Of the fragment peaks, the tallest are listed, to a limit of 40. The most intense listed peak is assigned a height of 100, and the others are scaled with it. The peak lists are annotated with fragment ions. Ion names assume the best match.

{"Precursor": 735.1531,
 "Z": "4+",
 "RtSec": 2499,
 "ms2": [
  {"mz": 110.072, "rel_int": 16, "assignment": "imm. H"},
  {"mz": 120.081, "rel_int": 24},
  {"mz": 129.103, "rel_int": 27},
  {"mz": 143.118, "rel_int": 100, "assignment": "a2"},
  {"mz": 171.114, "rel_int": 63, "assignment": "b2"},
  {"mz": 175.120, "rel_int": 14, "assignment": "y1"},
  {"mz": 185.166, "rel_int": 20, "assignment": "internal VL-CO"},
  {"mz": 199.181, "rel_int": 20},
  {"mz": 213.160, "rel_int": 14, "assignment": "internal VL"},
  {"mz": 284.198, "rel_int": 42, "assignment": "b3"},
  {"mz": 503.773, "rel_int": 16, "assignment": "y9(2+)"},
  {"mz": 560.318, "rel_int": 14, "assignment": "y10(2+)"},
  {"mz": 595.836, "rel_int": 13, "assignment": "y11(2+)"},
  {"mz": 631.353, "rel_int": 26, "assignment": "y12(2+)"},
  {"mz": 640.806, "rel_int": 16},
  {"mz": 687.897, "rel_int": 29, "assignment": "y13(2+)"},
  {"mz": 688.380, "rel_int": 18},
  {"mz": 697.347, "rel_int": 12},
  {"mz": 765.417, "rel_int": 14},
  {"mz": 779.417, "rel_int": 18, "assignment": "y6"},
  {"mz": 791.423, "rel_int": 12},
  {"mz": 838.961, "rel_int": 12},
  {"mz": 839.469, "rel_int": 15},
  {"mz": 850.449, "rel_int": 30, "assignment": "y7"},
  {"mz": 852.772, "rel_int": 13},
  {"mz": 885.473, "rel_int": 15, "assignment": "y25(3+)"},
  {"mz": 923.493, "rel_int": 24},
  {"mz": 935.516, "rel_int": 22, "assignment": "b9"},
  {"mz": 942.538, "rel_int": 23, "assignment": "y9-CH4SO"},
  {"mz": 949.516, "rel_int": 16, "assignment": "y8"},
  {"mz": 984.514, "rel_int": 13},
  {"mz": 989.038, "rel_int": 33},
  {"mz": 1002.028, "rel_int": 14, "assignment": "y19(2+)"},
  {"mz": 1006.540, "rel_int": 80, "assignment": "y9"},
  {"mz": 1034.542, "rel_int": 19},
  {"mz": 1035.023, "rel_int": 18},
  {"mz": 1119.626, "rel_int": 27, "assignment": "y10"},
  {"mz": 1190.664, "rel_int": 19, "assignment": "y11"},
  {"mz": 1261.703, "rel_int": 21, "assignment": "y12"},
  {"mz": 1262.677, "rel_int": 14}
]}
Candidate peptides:
  AVLVLGHMNPDTDSIIAAIGVADLM(ox)TKR | high, 90%
Molecular formula: C127H217N35O40S2
Calculated mass: 2936.5463 Da
Explained intensity: 68%
Backbone bonds with an ion: 12 of 27
Organism: Nitratidesulfovibrio vulgaris
Measured neutral mass: 2936.583 Da

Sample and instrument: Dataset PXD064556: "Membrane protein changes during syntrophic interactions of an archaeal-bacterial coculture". Species listed for the study: Nitratidesulfovibrio vulgaris str. Hildenborough and Methanococcus maripaludis S2. The study examines how membrane proteins change when the methanogenic archaeon Methanococcus maripaludis grows in syntrophic coculture with the bacterium Desulfovibrio vulgaris. Monocultures of each partner and cocultures were grown anaerobically in CCMA medium to stationary phase, in 5 biological replicates each, and analysed by label-free proteomics. Conditions of this sample: material: whole cells; medium: CCMA medium, anaerobic, 37 °C; time: stationary phase. The proteins underwent trypsin digestion. Instrument used: Orbitrap Exploris 480. Fragmentation used: HCD.